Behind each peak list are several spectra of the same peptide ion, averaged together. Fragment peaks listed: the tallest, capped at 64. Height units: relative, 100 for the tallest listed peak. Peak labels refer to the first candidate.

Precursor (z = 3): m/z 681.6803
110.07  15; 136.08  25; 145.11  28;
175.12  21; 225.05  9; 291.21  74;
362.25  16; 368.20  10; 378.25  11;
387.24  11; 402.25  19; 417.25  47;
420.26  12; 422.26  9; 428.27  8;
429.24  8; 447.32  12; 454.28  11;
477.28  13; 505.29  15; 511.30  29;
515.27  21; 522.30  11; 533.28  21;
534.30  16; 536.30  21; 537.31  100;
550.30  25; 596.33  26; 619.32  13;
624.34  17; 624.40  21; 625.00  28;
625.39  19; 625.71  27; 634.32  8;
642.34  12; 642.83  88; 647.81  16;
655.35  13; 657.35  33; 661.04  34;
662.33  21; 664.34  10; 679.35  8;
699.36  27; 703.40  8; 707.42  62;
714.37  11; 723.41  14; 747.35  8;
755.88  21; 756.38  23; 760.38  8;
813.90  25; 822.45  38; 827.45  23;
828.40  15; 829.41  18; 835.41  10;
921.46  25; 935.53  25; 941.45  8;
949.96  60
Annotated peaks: tag ion = 145.11 | y1 = 175.12 | b3-18 = 368.20 | y3 = 417.25 | a4 = 505.29 | b4-18 = 515.27 | b4 = 533.28 | b10-17(2+) = 619.32 | y10-17(2+) = 634.32 | y10(2+) = 642.83 | y12(2+) = 755.88 | b12(2+) = 756.38 | b13(2+) = 813.90 | y13(2+) = 829.41 | y15(2+) = 921.46
Candidate peptides:
  [iTRAQ4plex]-GPSFPEPLREEQDLER - 90%
Modifications: an iTRAQ 4-plex tag on the N-terminus; Elemental formula: C86[13C]3H139N24[15N]O30; Cleavages seen: 7 of 15; Order not fixed by the main ion series: P2-S3, P5-E6, P7-Q12, L14-E15

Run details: The sample was sourced from Plasmodium falciparum. Fragmentation | HCD.